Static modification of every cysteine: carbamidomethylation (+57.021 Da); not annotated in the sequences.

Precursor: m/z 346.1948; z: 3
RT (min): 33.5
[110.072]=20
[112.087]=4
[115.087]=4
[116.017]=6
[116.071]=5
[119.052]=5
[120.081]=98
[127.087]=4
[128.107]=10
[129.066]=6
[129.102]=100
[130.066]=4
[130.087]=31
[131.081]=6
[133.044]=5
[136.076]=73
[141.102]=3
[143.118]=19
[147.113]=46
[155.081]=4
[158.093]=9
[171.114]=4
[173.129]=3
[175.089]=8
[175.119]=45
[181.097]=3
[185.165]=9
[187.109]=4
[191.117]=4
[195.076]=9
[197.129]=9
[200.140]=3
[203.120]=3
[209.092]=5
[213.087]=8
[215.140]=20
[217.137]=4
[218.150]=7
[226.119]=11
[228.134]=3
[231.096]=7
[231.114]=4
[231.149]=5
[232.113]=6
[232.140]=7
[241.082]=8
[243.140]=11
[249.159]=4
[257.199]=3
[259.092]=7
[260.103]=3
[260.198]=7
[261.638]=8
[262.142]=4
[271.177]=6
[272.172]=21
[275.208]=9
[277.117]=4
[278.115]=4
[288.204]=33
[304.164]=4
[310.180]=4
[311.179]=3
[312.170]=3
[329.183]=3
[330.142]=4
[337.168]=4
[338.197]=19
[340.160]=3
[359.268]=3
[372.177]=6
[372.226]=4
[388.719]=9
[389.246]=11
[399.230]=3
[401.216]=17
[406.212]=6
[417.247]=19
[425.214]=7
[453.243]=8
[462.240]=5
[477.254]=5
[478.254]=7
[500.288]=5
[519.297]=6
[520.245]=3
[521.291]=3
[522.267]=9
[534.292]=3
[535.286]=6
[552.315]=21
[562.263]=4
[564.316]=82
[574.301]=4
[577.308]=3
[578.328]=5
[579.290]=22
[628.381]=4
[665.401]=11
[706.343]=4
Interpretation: LEELYNKK
Conf.: 0.99
Chemical formula: C47H77N11O15 | Precursor error: +2.4 ppm | Explained intensity: 32% | Bonds covered: 4 of 7 | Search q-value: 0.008 | Source protein: 26S proteasome non-ATPase regulatory subunit 13 (693113, Q2F5J1) | Protein positions: 32-39 | Stretches of unproven order: L1-E3, Y5-N6
Explained peaks: 147.113 y1, 275.208 y2, 552.315 y4, 665.401 y5, 372.177 b3, 129.102 y1-H2O, 130.087 y1-NH3, 257.199 y2-H2O, 372.226 y3-NH3, 535.286 y4-NH3, 388.719 y6-H2O(2+), 453.243 y7-H2O(2+), 215.140 a2, 406.212 int. YNK, 519.297 int. LYNK, 520.245 int. ELYN, 136.076 imm. Y

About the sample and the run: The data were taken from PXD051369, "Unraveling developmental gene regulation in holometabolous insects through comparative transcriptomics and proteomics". The sample was sourced from Bombyx mori. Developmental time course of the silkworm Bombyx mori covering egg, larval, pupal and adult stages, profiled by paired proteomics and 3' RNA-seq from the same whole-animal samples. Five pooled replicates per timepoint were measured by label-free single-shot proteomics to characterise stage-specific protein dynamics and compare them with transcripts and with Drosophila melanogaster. The sample: material: whole animal; time: pupa, day 3 post-pupation; stage: pupa. The digestion used trypsin. Instrument: Orbitrap Exploris 480, HCD.